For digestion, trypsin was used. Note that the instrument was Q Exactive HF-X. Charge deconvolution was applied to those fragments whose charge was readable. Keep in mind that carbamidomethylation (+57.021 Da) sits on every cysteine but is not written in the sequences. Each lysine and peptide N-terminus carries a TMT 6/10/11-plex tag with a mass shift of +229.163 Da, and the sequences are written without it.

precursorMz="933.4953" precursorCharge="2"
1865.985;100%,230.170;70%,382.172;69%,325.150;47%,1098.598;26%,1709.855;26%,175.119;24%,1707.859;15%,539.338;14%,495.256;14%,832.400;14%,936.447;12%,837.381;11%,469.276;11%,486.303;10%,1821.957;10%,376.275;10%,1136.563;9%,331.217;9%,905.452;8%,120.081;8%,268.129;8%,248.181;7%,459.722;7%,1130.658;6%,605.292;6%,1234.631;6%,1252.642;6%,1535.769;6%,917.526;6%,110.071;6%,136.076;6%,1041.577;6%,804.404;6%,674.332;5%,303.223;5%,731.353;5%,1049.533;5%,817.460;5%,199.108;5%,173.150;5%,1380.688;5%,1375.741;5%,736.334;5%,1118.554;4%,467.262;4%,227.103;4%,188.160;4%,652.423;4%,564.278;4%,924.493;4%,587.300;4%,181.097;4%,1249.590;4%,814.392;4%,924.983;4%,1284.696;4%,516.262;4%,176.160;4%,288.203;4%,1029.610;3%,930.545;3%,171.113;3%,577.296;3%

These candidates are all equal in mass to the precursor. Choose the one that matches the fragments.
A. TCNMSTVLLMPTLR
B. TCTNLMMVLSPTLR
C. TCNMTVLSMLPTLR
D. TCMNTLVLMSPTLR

Option C. Number of matched b and y ions: 11 for A, 7 for B, 17 for C and 13 for D.

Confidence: very high
Fragment ions:
y1	175.119
tag ion	230.170
y2	288.203
a1	303.223
b1	331.217
y4-17	469.276
y4	486.303
a3	577.296
b3	605.292
b4	736.334
y7	817.460
b5	837.381
precursor-18^2	924.493
precursor-17^2	924.983
y8	930.545
b6	936.447
y9	1029.610
b7	1049.533
b8-18	1118.554
y10	1130.658
b8	1136.563
b9-18	1249.590
y12	1375.741
b10	1380.688
y13	1535.769
precursor	1865.985